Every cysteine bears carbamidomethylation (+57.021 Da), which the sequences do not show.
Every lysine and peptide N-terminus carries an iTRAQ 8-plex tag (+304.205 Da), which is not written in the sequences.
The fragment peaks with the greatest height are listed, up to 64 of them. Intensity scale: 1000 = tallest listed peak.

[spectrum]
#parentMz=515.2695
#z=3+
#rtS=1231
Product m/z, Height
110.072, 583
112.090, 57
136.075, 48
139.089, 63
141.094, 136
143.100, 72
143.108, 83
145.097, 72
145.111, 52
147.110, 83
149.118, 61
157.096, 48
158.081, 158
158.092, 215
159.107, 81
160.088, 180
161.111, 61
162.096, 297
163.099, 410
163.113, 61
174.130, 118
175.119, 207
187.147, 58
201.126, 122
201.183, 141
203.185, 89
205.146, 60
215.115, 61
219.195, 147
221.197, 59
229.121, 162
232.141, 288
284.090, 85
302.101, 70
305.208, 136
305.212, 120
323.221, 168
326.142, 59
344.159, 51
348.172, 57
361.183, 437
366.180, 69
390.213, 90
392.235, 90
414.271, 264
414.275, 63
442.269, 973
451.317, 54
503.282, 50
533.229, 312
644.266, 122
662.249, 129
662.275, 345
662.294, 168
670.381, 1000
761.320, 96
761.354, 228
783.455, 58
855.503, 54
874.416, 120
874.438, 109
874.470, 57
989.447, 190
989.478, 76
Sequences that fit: {"HIDLVEGDEGR": "very high"}
Mods: only the fixed ones | Molecular formula: C58[13C]7H106N19[15N]O23 | Monoisotopic mass: 1542.7945 Da | Error: -5.1 ppm | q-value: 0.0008 | Species: Felis catus | Neutral mass: 1542.787 Da | Order taken from the database: G7-D8
Ions assigned: [(110.072, "immonium H"), (158.092, "y1-NH3+"), (175.119, "y1+"), (215.115, "y2-NH3+"), (232.141, "y2+"), (305.212, "intact tag"), (344.159, "y3-NH3+"), (361.183, "y3+"), (392.235, "b4++"), (414.275, "a1+"), (442.269, "b1+"), (533.229, "y5+"), (644.266, "y6-H2O+"), (662.275, "y6+"), (670.381, "b3+"), (761.354, "y7+"), (783.455, "b4+"), (874.416, "y8+"), (989.447, "y9+")]

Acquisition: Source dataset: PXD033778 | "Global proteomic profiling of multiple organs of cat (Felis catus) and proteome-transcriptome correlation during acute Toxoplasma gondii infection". Sample origin: Felis catus. Cats were orally infected with Toxoplasma gondii PRU cysts or given PBS, and six organs were harvested on day 7 post-infection. iTRAQ 8-plex proteomics compared infected and control cats in each organ. The sample: time: 7 days post-infection. Proteolysis was carried out with trypsin. Source instrument: TripleTOF 5600.